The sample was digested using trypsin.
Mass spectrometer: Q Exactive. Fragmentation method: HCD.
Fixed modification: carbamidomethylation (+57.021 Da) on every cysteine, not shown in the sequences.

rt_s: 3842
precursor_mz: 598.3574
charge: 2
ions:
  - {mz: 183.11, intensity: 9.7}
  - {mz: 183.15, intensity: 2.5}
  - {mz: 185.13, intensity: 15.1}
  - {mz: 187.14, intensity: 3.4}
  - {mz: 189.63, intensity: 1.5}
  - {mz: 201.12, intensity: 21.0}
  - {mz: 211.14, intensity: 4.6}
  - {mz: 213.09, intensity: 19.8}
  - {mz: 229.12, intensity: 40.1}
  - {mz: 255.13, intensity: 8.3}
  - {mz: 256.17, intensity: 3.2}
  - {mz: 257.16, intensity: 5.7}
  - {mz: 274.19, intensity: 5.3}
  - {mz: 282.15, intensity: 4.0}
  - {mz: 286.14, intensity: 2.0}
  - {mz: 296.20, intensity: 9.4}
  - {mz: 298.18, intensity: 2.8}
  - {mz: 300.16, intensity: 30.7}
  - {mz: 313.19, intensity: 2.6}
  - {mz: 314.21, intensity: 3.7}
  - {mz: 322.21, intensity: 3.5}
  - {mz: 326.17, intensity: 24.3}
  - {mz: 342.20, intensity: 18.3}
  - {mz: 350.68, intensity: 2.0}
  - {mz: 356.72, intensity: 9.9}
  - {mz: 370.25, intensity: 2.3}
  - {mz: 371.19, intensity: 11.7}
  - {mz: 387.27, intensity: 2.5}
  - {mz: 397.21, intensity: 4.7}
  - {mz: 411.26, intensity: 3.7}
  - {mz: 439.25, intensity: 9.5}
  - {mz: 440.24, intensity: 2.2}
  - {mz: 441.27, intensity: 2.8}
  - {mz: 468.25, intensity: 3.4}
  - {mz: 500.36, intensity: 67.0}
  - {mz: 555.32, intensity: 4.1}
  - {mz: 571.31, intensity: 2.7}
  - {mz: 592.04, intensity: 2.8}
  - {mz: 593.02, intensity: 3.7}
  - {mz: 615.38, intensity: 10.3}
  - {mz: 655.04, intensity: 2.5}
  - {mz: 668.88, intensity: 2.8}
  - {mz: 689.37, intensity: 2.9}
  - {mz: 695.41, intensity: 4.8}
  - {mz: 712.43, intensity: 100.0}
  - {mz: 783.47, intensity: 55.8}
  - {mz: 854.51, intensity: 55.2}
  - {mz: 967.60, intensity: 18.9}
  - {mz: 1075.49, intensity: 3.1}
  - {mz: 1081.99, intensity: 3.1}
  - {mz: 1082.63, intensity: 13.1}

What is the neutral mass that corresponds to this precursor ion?
(m/z − 1.00728) × 2 = 1194.700 Da.

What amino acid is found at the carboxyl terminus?
It is arginine (R).

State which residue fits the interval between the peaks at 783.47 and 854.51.
For a gap of 71.04, the match is alanine (A), with residue mass 71.04.

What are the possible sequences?
#1 LDLAAPDIIVR | 99%

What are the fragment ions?
| m/z | ion |
|---|---|
| 185.13 | internal LA |
| 201.12 | a(2) |
| 213.09 | internal PD |
| 229.12 | b(2) |
| 256.17 | internal LAA |
| 257.16 | y(2)-NH3 |
| 274.19 | y(2) |
| 300.16 | internal DLA |
| 314.21 | a(3) |
| 326.17 | internal PDI |
| 342.20 | b(3) |
| 356.72 | y(6)²⁺ |
| 370.25 | y(3)-NH3 |
| 371.19 | internal DLAA |
| 387.27 | y(3) |
| 397.21 | internal APDI |
| 439.25 | internal PDII |
| 500.36 | y(4) |
| 615.38 | y(5) |
| 695.41 | y(6)-NH3 |
| 712.43 | y(6) |
| 783.47 | y(7) |
| 854.51 | y(8) |
| 967.60 | y(9) |
| 1082.63 | y(10) |

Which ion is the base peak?
The ion y(6) accounts for m/z 712.43: the last 6 residues (PDIIVR), charge 1+.

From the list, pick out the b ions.
b2 and b3.